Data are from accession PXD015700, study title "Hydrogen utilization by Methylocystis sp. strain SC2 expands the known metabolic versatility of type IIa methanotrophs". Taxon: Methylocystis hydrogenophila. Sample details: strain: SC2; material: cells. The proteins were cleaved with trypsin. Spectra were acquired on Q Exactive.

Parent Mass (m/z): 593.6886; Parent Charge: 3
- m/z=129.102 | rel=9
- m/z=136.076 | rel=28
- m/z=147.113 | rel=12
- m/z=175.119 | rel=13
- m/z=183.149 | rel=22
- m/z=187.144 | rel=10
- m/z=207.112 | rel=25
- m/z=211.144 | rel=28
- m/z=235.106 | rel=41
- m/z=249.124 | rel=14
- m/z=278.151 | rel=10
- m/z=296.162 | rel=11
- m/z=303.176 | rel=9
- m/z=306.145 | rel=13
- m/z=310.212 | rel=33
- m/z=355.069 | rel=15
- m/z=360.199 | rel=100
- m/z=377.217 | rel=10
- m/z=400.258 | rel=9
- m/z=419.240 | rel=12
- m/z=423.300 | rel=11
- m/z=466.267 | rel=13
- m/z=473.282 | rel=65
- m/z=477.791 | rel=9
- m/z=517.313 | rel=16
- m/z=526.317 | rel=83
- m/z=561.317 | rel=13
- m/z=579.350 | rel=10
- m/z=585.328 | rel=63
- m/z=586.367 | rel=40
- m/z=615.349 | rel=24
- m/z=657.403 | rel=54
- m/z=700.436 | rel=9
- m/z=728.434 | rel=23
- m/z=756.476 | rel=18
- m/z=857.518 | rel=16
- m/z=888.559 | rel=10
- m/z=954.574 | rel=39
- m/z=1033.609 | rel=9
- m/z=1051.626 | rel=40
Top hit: YAAPIVLPPTVAILGAGR (confidence 99%)
Mods: none
Molecular formula: C84H139N21O21
Calculated monoisotopic mass: 1778.0454 Da
Matched intensity: 81%
Backbone bonds with an ion: 13 of 17
Labelled peaks: 136.076 [imm Y], 175.119 [y1], 183.149 [int(PI-CO)], 207.112 [a2], 211.144 [int(PI)], 235.106 [b2], 278.151 [a3], 296.162 [int(PPT)], 303.176 [y3], 306.145 [b3], 310.212 [int(PIV)], 360.199 [y4], 466.267 [int(PPTVA)], 473.282 [y5], 477.791 [y10++], 517.313 [y11-H2O++], 526.317 [y11++], 579.350 [int(PPTVAI)], 586.367 [y6], 615.349 [b6], 657.403 [y7], 700.436 [a7], 728.434 [b7], 756.476 [y8], 857.518 [y9], 954.574 [y10], 1033.609 [y11-H2O], 1051.626 [y11]